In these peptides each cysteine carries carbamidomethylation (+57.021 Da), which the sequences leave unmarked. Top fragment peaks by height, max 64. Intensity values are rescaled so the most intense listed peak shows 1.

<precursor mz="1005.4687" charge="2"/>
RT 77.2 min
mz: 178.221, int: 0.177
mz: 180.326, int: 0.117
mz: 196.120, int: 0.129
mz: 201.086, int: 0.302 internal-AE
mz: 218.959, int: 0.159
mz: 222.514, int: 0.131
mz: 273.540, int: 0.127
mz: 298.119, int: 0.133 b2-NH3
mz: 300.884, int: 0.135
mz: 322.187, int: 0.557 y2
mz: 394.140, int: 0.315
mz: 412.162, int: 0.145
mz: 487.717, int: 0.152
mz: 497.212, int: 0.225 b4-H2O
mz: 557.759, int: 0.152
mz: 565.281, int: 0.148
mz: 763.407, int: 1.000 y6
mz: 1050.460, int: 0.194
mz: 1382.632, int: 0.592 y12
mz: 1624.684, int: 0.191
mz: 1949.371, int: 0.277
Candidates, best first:
1. QWAEIGFQGDDPKTDFR (prob. 60%)

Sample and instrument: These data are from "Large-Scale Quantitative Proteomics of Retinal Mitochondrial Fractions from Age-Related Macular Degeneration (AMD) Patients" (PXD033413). The analysed material came from Homo sapiens. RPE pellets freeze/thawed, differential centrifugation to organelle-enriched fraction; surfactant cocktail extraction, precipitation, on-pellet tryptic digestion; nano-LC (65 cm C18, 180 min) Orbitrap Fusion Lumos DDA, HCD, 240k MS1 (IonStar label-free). Experimental condition: material: retinal pigment epithelium, organelle-enriched fraction; clinical group: no AMD (Minnesota Grading System stage 1). The peptides come from proteins digested with trypsin. MS used: Orbitrap Fusion Lumos.